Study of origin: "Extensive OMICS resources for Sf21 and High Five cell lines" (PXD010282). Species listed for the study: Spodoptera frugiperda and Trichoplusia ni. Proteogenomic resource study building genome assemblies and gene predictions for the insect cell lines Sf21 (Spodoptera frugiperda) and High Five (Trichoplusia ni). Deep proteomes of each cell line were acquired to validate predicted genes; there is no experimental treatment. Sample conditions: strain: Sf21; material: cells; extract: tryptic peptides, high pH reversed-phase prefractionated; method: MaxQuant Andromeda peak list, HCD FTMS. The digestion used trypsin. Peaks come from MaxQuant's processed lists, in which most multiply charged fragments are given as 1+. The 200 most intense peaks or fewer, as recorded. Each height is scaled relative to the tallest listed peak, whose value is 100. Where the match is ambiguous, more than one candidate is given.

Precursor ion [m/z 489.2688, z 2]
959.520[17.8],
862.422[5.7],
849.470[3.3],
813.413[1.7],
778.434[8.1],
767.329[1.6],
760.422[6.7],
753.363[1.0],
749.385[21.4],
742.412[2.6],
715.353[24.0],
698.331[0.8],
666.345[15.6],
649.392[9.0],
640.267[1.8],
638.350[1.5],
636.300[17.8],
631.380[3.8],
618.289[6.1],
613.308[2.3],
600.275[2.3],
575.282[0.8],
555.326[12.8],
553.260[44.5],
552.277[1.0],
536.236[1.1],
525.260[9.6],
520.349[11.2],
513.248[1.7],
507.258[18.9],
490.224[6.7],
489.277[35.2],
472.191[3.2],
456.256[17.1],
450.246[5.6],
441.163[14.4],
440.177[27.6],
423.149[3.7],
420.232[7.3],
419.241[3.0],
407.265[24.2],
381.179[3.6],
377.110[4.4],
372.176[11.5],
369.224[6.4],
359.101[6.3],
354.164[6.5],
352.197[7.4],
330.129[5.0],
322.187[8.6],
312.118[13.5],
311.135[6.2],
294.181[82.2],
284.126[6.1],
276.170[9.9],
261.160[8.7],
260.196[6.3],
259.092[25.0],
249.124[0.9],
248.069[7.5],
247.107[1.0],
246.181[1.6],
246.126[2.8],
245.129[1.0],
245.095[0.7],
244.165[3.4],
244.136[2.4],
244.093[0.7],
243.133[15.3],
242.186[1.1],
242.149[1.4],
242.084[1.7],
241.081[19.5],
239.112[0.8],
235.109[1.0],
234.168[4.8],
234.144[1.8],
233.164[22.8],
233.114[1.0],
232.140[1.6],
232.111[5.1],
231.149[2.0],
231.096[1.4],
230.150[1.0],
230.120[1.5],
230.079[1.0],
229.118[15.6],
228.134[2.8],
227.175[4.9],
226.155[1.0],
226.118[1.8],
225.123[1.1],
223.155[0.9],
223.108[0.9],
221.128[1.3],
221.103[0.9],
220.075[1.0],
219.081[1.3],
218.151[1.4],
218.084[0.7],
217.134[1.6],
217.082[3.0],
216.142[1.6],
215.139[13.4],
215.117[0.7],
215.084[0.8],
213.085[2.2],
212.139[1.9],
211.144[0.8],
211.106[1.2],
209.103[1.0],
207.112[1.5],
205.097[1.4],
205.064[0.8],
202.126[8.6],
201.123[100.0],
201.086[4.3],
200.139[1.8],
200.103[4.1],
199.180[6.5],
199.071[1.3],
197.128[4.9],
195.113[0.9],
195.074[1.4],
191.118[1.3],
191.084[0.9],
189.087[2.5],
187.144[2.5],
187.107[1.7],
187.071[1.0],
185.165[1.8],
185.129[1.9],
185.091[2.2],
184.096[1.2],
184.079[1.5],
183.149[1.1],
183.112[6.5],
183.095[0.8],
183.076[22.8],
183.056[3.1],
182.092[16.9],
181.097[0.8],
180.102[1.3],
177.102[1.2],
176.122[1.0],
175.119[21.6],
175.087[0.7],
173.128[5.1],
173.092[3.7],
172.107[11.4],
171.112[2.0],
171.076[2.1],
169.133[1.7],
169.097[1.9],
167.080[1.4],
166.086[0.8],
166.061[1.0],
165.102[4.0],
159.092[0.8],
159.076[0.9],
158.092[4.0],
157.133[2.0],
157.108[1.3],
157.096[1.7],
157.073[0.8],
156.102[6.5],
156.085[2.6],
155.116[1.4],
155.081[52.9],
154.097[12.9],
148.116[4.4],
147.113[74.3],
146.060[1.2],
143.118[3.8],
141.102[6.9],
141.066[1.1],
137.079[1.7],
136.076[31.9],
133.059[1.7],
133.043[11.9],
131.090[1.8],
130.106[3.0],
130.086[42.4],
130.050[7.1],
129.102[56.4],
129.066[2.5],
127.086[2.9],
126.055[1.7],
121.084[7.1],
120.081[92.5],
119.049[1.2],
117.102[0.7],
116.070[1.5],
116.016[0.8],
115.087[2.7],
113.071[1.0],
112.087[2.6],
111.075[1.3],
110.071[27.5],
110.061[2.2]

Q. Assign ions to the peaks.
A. 147.11 y1 +K | 294.18 y2 +F | 407.27 y3 +I | 520.35 y4 +I | 649.39 y5 +E | 778.43 y6 +E | 849.47 y7 +A | 200.10 b2 +QA | 129.10 y1-H2O | 130.09 y1-NH3 | 276.17 y2-H2O | 631.38 y5-H2O | 760.42 y6-H2O | 182.09 b2-H2O | 183.08 b2-NH3 | 311.14 b3-H2O | 312.12 b3-NH3 | 440.18 b4-H2O | 441.16 b4-NH3 | 553.26 b5-H2O | 666.35 b6-H2O | 813.41 b7-H2O | 172.11 a2 | 330.13 internal-AEE | 354.16 internal-EEI-H2O | 372.18 internal-EEI | 120.08 imm F | 121.08 imm F iso1 | 130.11 y1-H2O iso1 | 131.09 y1-NH3 iso1 | 148.12 y1 iso1 | 183.10 b2-H2O iso1

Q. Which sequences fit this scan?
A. QAEEIIFK
Estimated confidence: 99%

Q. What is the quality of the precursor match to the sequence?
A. A theoretical m/z of 489.2687 puts the error at +0.1 ppm.

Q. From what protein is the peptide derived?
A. Aspartate aminotransferase (LOC118273610, A0A9R0EP19, Spodoptera frugiperda), residues 81 to 88.

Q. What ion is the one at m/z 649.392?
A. m/z 649.392, ion y5, the last 5 residues (EIIFK), charge 1+.

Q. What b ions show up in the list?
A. b2.